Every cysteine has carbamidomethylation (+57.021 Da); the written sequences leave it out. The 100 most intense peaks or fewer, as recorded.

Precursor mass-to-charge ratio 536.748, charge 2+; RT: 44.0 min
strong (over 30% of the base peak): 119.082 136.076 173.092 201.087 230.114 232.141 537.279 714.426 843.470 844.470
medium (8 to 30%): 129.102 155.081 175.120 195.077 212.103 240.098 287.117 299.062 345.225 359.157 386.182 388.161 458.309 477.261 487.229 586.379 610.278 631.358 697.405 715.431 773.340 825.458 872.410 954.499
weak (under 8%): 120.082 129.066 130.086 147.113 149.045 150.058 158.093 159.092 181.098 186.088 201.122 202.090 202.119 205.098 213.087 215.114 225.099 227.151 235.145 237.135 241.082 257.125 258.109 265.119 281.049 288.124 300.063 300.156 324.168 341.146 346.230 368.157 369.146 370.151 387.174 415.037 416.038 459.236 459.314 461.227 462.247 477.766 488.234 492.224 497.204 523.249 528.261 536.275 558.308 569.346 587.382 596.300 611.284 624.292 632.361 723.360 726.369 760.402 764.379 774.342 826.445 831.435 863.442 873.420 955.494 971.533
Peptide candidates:
1. AEVYSHVHM, 99%
Share of listed intensity explained: 26%; Backbone bonds with an ion: 7 of 8; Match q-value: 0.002
Fragment matches:
136.08,immonium Y
150.06,y1
173.09,a2
201.09,b2
202.09,b2 M+1
287.12,y2
300.16,b3
324.17,internal-SHV
370.15,internal-YSH-H2O
386.18,y3
387.17,y6++
388.16,internal-YSH
461.23,internal-SHVH
487.23,internal-VYSH
488.23,internal-VYSH M+1
492.22,y8-H2O++
523.25,y4
610.28,y5
611.28,y5 M+1
773.34,y6
774.34,y6 M+1
872.41,y7
873.42,y7 M+1

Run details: Organism of origin: Bombyx mori. The sample: material: whole animal; time: egg, freshly laid (white); stage: egg. Proteolysis was carried out with trypsin. For these measurements the instrument was Orbitrap Exploris 480 and fragmentation was done by HCD.